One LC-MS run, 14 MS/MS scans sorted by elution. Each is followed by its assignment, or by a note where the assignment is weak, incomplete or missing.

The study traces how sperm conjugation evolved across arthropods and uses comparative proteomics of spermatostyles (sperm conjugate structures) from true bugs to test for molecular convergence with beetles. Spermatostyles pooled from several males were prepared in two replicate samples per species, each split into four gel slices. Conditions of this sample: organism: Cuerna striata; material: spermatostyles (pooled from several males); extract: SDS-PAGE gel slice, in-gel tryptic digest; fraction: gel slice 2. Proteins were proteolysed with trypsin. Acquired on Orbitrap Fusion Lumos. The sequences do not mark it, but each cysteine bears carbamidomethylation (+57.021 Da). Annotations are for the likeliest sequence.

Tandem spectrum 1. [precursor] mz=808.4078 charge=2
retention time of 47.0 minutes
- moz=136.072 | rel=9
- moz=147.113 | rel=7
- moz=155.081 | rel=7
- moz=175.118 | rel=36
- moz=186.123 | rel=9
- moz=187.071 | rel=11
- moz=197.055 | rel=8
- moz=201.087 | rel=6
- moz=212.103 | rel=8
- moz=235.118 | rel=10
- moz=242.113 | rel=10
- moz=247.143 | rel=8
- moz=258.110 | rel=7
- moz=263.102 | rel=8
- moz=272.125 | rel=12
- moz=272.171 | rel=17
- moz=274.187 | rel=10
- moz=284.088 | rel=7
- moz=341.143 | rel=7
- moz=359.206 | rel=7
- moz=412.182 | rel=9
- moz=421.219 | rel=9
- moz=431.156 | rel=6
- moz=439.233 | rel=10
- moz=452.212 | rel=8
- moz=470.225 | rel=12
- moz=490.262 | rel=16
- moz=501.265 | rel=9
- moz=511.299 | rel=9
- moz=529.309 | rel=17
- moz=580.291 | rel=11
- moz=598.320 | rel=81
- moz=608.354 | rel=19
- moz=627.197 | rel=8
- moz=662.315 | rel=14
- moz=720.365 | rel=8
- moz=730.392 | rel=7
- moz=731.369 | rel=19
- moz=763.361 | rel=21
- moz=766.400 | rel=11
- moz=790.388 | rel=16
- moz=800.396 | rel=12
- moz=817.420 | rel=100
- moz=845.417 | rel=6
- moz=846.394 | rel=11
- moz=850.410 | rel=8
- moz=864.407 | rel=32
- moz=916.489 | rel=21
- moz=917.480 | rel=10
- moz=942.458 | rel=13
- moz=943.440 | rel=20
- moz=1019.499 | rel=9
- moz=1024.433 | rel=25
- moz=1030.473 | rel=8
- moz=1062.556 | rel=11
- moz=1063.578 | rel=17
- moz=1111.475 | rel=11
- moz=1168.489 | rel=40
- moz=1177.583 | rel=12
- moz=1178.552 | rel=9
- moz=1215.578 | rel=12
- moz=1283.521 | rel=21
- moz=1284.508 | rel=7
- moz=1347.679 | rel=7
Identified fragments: none made
Leading candidate: none found

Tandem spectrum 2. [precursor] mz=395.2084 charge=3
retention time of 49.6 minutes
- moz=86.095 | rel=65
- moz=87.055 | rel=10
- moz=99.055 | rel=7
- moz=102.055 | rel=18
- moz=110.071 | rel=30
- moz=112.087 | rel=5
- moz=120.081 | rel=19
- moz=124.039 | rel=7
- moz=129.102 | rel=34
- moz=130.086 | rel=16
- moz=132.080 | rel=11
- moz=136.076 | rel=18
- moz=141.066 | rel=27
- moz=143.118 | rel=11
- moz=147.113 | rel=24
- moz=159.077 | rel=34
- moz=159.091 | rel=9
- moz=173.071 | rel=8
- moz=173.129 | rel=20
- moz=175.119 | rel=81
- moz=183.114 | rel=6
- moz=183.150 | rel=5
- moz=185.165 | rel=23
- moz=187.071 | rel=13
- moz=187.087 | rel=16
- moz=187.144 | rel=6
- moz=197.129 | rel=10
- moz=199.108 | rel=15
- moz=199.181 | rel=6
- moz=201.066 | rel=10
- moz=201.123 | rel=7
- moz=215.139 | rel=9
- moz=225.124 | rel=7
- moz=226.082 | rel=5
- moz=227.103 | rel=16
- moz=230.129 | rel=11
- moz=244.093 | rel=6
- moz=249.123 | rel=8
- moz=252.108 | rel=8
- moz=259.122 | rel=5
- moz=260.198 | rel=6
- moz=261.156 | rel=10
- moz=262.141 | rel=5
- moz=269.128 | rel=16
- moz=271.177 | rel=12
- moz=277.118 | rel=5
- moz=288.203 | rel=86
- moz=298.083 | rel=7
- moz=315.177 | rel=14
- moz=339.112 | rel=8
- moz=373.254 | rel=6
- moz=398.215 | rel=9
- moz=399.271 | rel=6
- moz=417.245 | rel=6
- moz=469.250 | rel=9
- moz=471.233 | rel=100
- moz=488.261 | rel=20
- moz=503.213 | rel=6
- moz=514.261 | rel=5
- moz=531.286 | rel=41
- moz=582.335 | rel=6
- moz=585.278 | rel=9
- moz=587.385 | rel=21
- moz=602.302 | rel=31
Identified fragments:
147.113  y1
261.156  y2
398.215  y3
469.250  y4
582.335  y5
197.129  b2
129.102  y1-H2O
130.086  y1-NH3
86.095  imm L/I
87.055  imm N
102.055  imm E
110.071  imm H
120.081  imm F
Leading candidate: VPEFELAHNK
Certainty: 90%
PTMs: none; Calculated monoisotopic mass: 1182.6033 Da; Matched intensity: 24%

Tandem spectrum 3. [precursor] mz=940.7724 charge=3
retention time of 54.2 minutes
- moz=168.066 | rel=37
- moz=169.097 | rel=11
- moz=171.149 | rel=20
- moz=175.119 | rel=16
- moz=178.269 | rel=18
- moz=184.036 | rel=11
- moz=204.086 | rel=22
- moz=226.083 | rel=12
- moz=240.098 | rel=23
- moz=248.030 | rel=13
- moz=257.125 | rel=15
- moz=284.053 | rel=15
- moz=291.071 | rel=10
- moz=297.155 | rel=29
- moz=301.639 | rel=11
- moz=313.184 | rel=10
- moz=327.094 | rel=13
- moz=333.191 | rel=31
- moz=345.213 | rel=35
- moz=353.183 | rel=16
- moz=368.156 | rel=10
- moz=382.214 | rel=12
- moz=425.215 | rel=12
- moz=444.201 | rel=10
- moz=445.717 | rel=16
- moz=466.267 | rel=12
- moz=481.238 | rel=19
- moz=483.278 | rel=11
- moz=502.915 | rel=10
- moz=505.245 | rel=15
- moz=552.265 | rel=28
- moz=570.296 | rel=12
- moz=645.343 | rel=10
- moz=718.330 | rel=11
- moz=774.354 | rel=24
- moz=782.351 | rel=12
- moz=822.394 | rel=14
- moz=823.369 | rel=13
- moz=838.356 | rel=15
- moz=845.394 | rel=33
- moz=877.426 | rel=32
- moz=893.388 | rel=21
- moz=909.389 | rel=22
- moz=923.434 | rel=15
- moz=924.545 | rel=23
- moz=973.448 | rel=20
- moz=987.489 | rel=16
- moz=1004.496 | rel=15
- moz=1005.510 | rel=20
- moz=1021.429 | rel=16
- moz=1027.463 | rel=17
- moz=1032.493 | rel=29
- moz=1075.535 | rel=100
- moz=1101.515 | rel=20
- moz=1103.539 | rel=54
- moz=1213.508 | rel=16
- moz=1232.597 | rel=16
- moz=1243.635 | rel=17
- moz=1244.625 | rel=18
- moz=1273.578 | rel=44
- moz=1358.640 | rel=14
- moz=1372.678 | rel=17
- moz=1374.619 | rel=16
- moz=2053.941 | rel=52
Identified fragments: none made
Leading candidate: no reliable match

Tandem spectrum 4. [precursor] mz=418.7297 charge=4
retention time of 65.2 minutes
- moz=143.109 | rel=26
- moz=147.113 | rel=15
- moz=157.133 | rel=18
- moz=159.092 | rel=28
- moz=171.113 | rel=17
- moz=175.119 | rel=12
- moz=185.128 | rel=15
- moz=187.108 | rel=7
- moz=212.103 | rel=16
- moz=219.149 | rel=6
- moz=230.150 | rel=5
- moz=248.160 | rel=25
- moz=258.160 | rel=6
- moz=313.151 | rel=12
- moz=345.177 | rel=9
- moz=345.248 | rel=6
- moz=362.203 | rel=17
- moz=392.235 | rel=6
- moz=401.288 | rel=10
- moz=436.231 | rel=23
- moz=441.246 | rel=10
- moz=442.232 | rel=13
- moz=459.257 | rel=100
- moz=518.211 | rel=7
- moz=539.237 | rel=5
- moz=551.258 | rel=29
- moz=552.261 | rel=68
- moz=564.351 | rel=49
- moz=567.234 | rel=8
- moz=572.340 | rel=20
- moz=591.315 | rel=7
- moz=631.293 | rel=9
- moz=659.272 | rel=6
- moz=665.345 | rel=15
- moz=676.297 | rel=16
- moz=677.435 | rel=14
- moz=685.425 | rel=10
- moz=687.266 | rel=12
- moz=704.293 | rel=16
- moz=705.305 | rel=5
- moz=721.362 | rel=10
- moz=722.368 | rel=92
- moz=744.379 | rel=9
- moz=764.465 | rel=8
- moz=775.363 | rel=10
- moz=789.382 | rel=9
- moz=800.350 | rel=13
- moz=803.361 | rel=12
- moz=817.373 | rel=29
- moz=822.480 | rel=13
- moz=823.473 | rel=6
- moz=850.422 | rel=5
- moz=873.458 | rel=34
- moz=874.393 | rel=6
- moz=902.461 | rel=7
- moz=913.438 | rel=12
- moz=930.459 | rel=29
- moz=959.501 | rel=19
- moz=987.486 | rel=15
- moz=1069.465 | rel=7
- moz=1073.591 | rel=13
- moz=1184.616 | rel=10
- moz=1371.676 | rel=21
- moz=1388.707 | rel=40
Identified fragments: none made
Leading candidate: not identified

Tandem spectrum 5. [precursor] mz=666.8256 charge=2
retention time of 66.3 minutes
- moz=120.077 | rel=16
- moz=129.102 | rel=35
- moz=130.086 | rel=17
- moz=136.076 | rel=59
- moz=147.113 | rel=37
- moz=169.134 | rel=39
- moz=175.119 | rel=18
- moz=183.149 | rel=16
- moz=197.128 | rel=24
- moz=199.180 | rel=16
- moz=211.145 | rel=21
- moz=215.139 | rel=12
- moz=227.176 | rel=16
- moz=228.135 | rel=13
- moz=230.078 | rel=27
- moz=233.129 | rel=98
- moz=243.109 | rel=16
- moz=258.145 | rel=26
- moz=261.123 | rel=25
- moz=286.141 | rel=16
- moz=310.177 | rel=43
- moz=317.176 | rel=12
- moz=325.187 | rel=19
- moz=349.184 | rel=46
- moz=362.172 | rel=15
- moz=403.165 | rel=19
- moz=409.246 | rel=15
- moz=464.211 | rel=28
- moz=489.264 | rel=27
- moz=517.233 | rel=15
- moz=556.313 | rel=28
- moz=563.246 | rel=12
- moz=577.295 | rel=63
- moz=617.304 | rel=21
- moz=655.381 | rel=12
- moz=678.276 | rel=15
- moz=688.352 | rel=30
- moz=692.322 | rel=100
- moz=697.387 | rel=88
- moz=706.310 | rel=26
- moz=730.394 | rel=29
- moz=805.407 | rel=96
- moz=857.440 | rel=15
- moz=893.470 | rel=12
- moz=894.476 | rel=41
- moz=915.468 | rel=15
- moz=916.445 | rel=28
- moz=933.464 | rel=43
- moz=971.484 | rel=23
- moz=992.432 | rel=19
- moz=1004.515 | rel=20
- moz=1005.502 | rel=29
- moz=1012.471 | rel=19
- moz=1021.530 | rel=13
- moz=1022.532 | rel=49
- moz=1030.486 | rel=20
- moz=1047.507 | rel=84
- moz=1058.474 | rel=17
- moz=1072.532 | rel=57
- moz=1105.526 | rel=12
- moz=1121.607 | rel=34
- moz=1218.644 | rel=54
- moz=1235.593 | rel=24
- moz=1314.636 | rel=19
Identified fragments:
175.119  y1
349.184  y3
464.211  y4
577.295  y5
692.322  y6
805.407  y7
933.464  y8
1047.507  y9
286.141  b3
916.445  y8-NH3
1030.486  y9-NH3
258.145  a3
Leading candidate: DGINQLDLDSSR
Certainty: 99%
PTMs: none; Calculated monoisotopic mass: 1331.6317 Da; Matched intensity: 29%
Likely co-fragmented peptide: PYTNSDVFVYK (2+), giving y1 147.113, b2 261.123, y2 310.177, b3 362.172, y3 409.246, y4 556.313, b5 563.246, y5 655.381, b6 678.276, y7 857.440, y8 971.484, y9 1072.532, y10 1235.593

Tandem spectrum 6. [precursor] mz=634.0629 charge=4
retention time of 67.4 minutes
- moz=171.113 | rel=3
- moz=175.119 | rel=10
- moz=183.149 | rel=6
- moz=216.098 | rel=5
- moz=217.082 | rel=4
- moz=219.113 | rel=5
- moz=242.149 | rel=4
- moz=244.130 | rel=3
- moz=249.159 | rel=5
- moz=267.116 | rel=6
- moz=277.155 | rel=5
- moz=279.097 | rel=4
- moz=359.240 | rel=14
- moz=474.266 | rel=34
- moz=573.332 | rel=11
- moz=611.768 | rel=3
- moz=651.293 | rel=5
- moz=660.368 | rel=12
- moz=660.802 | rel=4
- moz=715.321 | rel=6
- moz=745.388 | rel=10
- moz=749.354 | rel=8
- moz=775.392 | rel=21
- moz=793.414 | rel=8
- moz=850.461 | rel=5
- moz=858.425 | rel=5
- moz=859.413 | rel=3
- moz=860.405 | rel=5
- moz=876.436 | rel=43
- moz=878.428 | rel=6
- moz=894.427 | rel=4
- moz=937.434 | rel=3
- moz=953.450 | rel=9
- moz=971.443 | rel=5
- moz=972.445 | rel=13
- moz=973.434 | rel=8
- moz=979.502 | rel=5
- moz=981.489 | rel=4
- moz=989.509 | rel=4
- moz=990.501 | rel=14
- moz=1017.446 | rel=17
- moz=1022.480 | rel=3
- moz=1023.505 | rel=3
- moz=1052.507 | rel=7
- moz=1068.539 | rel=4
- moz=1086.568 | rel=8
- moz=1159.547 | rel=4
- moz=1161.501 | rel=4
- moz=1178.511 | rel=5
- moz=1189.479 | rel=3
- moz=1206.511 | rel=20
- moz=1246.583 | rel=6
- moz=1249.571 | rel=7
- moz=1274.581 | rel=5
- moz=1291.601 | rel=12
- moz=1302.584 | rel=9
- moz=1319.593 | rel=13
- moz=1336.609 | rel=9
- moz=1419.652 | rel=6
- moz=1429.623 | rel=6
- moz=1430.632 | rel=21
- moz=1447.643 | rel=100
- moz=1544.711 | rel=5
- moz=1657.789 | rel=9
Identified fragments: none made
Leading candidate: no reliable match

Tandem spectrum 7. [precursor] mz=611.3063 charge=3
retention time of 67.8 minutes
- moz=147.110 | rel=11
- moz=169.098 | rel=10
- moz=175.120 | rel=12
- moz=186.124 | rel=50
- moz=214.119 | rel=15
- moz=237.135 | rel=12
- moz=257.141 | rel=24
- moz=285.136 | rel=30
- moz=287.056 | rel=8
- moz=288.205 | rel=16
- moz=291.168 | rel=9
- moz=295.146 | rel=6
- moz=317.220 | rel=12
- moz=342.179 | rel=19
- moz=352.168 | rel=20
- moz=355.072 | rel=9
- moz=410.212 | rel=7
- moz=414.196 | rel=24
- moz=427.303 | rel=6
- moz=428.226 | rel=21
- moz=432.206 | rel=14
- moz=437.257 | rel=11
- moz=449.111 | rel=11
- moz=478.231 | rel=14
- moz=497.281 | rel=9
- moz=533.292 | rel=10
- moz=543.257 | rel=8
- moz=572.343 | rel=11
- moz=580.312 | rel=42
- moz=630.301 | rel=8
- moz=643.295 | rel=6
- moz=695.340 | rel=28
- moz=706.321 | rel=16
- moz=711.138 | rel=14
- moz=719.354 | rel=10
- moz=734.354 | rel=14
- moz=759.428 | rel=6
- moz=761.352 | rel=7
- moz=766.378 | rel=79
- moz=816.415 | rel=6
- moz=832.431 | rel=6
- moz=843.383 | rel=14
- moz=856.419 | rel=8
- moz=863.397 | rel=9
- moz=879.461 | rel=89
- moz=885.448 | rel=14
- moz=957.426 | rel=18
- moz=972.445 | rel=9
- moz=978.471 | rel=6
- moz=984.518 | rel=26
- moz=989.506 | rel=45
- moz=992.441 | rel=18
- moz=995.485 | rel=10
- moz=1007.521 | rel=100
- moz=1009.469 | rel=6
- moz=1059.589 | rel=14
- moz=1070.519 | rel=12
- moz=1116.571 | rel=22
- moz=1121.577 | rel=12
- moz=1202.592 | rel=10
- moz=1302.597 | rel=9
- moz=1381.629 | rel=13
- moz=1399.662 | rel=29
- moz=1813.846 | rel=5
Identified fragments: none made
Leading candidate: unknown
A peptide near this m/z would explain some peaks: NVQLADYEIR (2+), giving y1 175.120, b2 214.119, y2 288.205, b3 342.179, y4 580.312, y5 695.340, y6 766.378, y7 879.461, y8 1007.521

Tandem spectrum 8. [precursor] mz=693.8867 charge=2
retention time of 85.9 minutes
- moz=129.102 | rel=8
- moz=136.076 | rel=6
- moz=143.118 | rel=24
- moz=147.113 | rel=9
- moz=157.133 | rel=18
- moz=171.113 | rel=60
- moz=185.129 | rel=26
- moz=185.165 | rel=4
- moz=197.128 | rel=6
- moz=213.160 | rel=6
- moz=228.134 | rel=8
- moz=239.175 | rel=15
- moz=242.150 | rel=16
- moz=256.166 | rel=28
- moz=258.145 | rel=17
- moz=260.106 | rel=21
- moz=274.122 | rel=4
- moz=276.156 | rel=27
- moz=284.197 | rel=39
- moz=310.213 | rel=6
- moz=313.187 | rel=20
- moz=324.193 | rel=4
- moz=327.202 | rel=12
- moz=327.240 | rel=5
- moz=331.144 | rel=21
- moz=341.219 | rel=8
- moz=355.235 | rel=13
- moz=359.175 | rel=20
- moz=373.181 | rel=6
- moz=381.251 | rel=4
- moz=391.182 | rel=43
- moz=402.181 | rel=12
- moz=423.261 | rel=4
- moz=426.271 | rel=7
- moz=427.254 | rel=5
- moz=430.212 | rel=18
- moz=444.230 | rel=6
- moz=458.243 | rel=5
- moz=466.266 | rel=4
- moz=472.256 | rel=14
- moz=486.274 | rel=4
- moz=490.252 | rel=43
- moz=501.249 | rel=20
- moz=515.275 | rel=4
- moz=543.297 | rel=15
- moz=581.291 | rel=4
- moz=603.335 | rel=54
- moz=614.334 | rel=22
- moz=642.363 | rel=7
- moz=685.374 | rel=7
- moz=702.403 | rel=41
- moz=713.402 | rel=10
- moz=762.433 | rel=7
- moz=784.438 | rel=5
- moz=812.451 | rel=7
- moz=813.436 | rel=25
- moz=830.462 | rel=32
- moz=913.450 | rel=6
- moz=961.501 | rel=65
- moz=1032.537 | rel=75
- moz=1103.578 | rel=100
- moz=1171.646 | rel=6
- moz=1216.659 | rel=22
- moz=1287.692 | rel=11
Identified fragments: none made
Leading candidate: none found

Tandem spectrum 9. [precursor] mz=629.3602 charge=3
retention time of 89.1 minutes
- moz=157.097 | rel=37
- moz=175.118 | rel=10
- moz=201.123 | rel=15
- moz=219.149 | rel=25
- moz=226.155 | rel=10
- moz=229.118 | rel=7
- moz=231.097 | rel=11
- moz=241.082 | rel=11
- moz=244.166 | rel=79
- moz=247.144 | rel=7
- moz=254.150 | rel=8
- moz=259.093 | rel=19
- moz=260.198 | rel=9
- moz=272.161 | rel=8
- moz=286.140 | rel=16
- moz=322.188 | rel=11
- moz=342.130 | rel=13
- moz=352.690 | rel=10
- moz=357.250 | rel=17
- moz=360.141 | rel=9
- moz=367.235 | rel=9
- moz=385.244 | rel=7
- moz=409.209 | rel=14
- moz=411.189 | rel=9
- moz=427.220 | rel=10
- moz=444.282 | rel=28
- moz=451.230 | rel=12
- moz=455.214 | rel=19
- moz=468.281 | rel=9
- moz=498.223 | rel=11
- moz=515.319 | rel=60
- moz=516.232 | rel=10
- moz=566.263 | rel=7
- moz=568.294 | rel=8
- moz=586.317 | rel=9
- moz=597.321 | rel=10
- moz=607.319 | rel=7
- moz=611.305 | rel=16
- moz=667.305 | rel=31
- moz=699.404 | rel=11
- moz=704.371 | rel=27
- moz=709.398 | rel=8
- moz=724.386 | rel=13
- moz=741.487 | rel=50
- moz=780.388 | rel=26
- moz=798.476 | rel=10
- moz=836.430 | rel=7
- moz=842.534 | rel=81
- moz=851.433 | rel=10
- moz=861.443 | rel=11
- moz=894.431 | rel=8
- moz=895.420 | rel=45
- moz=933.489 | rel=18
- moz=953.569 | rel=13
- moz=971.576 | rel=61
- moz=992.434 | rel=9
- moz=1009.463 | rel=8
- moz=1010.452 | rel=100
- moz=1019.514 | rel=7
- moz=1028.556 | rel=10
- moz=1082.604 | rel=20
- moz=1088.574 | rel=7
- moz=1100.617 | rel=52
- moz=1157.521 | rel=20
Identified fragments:
836.430  y8
933.489  y9
953.569  b8
272.161  y5-H2O++
1028.556  y10-H2O
709.398  b6-H2O
468.281  b8-H2O++
Leading candidate: LIHYISLIPSSTLSDVK
Certainty: 35%
Likely co-fragmented peptide: GVEETIIASLPK (2+), giving b2 157.097, y2 244.166, b3 286.140, y3 357.250, y4 444.282, y5 515.319, b5 516.232, y7 741.487, y8 842.534, y9 971.576, y10 1100.617

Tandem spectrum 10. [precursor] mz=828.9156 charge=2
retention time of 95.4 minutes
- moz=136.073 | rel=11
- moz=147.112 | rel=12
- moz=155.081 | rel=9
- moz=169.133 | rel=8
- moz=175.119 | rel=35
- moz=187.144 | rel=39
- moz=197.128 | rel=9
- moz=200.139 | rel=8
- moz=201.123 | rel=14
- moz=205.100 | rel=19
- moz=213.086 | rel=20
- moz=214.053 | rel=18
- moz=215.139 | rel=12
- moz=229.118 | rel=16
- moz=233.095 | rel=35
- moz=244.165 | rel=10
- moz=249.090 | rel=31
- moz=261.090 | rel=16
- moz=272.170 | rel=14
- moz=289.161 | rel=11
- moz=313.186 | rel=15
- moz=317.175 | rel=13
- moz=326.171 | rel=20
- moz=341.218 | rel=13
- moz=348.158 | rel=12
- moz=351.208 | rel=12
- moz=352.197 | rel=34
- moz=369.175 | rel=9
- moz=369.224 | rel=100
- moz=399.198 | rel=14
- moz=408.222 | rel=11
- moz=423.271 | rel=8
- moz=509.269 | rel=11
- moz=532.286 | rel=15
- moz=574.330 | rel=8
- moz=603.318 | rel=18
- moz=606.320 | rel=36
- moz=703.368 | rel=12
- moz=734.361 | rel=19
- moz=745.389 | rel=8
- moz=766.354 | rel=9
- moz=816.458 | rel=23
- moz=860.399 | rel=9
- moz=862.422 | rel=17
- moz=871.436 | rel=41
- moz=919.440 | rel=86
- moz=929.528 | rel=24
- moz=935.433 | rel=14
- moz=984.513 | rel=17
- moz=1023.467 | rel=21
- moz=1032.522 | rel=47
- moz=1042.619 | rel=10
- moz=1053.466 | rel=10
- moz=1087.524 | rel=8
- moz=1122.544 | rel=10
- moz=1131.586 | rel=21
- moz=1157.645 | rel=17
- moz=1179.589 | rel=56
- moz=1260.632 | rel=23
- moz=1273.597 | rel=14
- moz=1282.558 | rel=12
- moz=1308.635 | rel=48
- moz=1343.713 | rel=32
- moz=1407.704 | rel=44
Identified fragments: none made
Leading candidate: unknown
A peptide near this m/z would explain some peaks: TM(ox)VEFLGQMAYPPR (2+), giving y1 175.119, b2 249.090, y2 272.170, b3 348.158, y3 369.224, y4 532.286, y6 734.361, y7 862.422, y8 919.440, y11 1308.635, y12 1407.704

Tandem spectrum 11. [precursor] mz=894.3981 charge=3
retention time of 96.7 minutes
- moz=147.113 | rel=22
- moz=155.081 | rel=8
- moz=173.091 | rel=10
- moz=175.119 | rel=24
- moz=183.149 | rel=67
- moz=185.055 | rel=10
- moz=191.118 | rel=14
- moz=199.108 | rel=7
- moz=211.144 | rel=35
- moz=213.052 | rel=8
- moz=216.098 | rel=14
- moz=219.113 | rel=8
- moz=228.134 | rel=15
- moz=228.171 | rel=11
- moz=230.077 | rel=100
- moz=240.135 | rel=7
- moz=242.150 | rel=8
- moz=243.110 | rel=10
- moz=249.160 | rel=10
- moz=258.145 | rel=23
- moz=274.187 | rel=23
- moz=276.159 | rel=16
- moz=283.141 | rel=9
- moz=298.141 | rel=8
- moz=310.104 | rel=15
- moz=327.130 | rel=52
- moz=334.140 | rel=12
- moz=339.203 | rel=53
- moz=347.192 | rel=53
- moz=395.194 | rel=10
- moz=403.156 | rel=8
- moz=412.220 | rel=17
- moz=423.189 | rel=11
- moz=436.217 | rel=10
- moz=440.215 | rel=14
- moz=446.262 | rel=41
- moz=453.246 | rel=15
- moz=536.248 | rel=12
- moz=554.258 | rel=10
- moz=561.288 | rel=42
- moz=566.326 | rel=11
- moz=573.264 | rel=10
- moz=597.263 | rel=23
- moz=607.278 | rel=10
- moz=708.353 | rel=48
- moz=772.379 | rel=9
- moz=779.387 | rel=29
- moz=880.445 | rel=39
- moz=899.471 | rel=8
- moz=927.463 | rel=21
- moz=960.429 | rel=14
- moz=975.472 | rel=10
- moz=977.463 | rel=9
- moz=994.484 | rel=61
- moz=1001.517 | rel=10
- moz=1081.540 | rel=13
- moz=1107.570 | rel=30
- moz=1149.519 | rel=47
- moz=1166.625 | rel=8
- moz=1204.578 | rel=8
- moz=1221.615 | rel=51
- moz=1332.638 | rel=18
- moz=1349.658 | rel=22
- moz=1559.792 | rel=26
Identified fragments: none made
Leading candidate: not identified
A peptide near this m/z would explain some peaks: DNPLQNLNTAFDVAEK (2+), giving y1 147.113, b2 230.077, b3 327.130, y3 347.192, b4 440.215, y4 446.262, y5 561.288, y6 708.353, y8 880.445, y9 994.484, y10 1107.570, y11 1221.615

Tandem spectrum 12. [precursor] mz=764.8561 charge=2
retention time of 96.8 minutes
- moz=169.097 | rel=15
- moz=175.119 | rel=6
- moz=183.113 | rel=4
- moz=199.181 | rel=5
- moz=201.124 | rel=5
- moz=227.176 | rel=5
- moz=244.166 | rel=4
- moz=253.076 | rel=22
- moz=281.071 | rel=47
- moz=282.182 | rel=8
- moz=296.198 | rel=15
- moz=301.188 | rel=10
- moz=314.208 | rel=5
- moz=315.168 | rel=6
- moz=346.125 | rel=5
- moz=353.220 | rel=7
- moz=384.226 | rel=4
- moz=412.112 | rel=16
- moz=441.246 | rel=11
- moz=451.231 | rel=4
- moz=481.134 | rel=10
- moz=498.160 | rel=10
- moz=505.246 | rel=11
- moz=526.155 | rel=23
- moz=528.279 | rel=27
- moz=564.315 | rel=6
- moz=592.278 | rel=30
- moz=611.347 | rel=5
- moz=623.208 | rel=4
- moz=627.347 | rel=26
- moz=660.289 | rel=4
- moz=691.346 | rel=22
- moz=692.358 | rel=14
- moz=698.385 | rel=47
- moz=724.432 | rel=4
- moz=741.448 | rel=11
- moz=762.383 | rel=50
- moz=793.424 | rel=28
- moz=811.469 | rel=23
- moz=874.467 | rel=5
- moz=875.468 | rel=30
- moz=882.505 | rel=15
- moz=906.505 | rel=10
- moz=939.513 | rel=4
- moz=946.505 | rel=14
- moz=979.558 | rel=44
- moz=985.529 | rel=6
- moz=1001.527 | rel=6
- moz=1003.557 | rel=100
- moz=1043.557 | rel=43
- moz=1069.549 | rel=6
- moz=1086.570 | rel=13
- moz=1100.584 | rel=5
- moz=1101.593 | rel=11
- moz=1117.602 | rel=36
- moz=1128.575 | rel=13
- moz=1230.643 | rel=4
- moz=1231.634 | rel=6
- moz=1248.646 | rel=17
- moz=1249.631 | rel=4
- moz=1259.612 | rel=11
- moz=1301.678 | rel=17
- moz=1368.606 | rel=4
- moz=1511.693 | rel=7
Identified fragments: none made
Leading candidate: no reliable match
A peptide near this m/z would explain some peaks: VTLLSNLSEEYPAIAVSGM(ox)GPK (3+), giving b2 201.124, y2 244.166, y3 301.188, b3 314.208, y5 505.246, y6 592.278, y7 691.346, b7 741.448, y8 762.383, y9 875.468, y10 946.505, y11 1043.557, b10 1086.570, b11 1249.631

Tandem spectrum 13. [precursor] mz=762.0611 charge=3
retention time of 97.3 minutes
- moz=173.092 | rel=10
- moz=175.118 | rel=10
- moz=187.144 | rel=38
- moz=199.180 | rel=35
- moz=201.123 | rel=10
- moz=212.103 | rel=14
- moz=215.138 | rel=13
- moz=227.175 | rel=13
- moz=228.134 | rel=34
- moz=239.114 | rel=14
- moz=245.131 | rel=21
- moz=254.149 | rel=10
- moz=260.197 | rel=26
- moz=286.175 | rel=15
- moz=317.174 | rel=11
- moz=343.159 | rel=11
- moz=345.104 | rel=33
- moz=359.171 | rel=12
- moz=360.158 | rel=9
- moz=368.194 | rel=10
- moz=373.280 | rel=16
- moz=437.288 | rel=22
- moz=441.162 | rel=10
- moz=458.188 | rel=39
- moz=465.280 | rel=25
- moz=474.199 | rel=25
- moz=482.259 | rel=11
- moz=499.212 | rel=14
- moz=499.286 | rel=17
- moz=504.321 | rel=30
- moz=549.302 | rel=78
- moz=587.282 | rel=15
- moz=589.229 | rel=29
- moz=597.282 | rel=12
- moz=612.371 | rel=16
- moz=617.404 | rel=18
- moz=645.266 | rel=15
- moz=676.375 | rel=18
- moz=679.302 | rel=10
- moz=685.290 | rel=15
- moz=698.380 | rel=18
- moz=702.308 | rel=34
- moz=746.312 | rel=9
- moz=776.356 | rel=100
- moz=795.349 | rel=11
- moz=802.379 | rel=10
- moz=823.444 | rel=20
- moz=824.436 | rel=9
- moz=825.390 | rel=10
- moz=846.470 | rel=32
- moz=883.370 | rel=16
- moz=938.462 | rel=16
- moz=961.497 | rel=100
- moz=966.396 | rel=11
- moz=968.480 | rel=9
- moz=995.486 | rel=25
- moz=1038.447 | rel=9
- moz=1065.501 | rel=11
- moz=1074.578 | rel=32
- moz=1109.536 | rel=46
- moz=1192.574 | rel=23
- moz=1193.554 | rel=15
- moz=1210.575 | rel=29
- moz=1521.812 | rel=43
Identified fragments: none made
Leading candidate: no confident match

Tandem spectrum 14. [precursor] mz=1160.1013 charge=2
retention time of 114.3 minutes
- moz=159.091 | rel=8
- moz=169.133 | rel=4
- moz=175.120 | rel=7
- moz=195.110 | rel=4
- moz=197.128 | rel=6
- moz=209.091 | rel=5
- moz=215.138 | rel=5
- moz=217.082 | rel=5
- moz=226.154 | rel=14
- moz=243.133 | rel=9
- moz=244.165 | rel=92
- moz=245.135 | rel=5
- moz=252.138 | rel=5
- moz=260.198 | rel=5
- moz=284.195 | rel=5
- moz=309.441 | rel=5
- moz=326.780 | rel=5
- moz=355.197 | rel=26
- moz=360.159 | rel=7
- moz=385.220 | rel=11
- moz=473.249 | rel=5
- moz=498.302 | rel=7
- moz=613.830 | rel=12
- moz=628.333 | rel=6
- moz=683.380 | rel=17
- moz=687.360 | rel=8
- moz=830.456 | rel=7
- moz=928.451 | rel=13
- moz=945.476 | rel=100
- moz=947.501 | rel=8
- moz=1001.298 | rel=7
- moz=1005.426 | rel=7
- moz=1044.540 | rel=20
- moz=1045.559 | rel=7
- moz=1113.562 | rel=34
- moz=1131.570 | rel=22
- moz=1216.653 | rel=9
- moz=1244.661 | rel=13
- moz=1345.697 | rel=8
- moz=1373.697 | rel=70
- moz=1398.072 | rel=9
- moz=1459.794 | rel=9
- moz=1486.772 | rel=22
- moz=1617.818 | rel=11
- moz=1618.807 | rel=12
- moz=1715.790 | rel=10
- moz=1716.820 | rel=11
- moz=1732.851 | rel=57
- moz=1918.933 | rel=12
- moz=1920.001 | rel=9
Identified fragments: none made
Leading candidate: unknown